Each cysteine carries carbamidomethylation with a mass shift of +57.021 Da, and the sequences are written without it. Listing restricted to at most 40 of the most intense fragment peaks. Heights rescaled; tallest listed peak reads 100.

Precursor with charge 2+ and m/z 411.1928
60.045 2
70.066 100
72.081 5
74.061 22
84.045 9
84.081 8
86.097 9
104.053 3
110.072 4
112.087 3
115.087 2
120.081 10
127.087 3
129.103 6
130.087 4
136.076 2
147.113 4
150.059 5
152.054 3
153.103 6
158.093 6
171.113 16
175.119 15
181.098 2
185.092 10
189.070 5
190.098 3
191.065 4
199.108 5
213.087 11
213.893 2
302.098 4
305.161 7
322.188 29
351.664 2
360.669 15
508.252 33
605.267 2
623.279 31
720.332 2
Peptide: TPDGEFR
Probability: 0.99
Monoisotopic mass: 820.3715 Da; Precursor error: -0.6 ppm; Backbone bonds with an ion: 5 of 6; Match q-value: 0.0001; Protein's organism: Staphylococcus aureus; Neutral mass: 820.371 Da; Order not shown by the fragments: G4-E5
Annotation:
* 70.07 = imm P
* 74.06 = a1
* 84.05 = imm E-H2O
* 112.09 = imm R-NH3
* 120.08 = imm F
* 158.09 = y1-NH3
* 171.11 = a2
* 175.12 = y1
* 181.10 = b2-H2O
* 185.09 = int(PD-CO)
* 199.11 = b2
* 213.09 = int(PD)
* 302.10 = int(DGE)
* 305.16 = y2-NH3
* 322.19 = y2
* 351.66 = y6-H2O++
* 360.67 = y6++
* 508.25 = y4
* 605.27 = y5-H2O
* 623.28 = y5
* 720.33 = y6

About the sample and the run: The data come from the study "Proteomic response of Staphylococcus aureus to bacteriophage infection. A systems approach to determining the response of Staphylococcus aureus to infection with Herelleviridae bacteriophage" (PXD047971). organism=Staphylococcus aureus. Experimental condition: strain: SA191REV (sequence type 239); material: cells; medium: LB. The peptides come from proteins digested with trypsin. Measurements were performed with Q Exactive HF as the instrument.